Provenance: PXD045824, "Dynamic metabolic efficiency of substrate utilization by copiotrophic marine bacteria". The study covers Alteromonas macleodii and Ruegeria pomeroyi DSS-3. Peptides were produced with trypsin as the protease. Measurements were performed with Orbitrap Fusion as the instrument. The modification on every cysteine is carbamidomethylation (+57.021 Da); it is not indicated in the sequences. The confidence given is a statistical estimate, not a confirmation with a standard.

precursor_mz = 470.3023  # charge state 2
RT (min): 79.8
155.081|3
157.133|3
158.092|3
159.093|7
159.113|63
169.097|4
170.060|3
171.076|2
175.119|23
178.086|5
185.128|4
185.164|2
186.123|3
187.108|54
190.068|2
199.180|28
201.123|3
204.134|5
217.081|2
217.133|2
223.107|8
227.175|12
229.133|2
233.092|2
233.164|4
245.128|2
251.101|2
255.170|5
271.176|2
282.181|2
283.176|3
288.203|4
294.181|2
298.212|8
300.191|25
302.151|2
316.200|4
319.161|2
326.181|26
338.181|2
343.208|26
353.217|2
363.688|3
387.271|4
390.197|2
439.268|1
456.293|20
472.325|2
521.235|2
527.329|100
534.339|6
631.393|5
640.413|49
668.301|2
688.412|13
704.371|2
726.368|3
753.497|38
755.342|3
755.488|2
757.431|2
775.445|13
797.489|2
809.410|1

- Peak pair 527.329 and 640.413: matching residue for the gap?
  The residue mass of leucine or isoleucine (L/I) is 113.084, which matches the gap of 113.084.

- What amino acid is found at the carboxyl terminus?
  The residue is arginine (R).

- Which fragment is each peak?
  175.119 y1 | 343.208 y3 | 456.293 y4 | 527.329 y5 | 640.413 y6 | 753.497 y7 | 187.108 b2 | 300.191 b3 | 158.092 y1-NH3 | 326.181 y3-NH3 | 439.268 y4-NH3 | 169.097 b2-H2O | 282.181 b3-H2O | 159.113 a2 | 157.133 int IA-CO | 185.128 int IA | 199.180 int LI-CO | 227.175 int LI | 298.212 int LIA | 353.217 int AIPA

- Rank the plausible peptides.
  1. SVLIAIPAR (confidence 99%)

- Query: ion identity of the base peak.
  The peak at m/z 527.329 is y5: the last 5 residues (AIPAR), charge 1+.

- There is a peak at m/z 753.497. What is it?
  The peak at m/z 753.497 is y7: the last 7 residues (LIAIPAR), charge 1+.

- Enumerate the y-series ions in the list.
  y1, y3, y4, y5, y6 and y7.

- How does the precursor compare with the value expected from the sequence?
  Calculation gives m/z 470.3029, hence an error of -1.3 ppm.